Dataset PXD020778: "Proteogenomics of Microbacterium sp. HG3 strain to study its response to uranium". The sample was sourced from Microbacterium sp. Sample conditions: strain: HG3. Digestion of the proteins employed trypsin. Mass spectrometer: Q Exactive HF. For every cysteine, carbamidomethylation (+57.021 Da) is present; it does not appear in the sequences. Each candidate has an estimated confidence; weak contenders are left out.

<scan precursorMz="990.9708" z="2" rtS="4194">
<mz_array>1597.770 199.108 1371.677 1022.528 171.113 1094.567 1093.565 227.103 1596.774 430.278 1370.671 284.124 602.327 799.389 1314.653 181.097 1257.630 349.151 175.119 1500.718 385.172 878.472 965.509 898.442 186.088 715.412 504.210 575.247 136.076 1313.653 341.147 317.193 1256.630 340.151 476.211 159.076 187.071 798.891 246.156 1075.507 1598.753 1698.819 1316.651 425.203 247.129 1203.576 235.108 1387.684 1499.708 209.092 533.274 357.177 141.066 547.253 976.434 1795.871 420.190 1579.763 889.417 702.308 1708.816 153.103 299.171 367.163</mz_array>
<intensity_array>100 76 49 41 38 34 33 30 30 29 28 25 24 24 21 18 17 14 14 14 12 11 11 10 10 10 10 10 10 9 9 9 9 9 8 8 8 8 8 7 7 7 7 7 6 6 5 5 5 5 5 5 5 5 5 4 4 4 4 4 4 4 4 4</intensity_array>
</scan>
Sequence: GEPTPEGGYAGSYIGDLAAR [high, 99%]
PTMs: none | Chemical formula: C86H129N23O31 | Monoisotopic mass: 1979.9225 Da | Mass error: +2.3 ppm | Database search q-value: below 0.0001
Peak identities: {"immonium Y": 136.076, "a2": 159.076, "y1": 175.119, "b2": 187.071, "y2": 246.156, "b3": 284.124, "y3": 317.193, "internal PEGG": 341.147, "internal GGYA": 349.151, "a4": 357.177, "b4-H2O": 367.163, "b4": 385.172, "internal EPTP": 425.203, "y4": 430.278, "internal PEGGY": 504.210, "internal PEGGYA": 575.247, "y6": 602.327, "y7": 715.412, "y16++": 798.891, "y8": 878.472, "y18-NH3++": 889.417, "y9": 965.509, "y10": 1022.528, "y11": 1093.565, "y11 iso1": 1094.567, "y12": 1256.630, "y13": 1313.653, "y14": 1370.671, "y15": 1499.708, "y16": 1596.774}